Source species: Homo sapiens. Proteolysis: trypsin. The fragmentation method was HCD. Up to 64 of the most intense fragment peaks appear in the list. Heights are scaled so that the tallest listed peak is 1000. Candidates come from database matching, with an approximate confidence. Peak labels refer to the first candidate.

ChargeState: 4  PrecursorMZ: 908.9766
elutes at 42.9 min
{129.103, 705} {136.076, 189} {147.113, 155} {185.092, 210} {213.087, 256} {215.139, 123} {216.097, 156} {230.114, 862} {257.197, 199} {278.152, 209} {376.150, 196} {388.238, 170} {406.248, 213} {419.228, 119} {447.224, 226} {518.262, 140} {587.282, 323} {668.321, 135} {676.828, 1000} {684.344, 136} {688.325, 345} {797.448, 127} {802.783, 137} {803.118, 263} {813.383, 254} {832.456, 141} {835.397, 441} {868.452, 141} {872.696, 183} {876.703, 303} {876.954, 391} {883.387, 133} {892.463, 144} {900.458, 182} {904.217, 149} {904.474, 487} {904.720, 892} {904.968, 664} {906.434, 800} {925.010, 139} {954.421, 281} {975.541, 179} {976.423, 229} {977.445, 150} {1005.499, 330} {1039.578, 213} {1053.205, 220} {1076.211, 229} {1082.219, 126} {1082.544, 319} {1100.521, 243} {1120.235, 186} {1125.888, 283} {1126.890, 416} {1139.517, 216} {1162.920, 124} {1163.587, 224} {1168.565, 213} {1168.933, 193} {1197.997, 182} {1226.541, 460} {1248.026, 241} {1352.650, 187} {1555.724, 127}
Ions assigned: 129.103: b2(2+), 136.076: imm(Y), 147.113: y1, 257.197: b2, 278.152: y2, 388.238: b3, 406.248: y3, 684.344: y5, 802.783: b20(3+), 803.118: b20(3+) iso1, 813.383: y6, 876.703: y28(4+), 876.954: y28(4+) iso1, 904.217: p-H2O(4+), 904.474: p-NH3(4+), 904.720: p-NH3(4+) iso1, 904.968: p-NH3(4+) iso2, 925.010: b15(2+), 975.541: b16(2+), 1039.578: b17(2+), 1053.205: y25(3+), 1076.211: b26(3+), 1082.219: y26(3+), 1082.544: y26(3+) iso1, 1125.888: y27(3+), 1139.517: y8, 1226.541: y9
Peptide: KKMSPNNYKERLFVLTKTNLSYYEYDKMK at M+1 (0.90)
Molecular formula: C165H259N41O47S2
Calculated mass: 3630.8578 Da
Matched intensity: 45%
Cleavages seen: 14 of 28
Source protein: Cytoplasmic tyrosine-protein kinase BMX (BMX, P51813)
Location: 19-47
Observed mass: 3631.877 Da (M+1 peak)
Residues whose order the peaks leave open: P5-L15, T18-L20, Y25-D26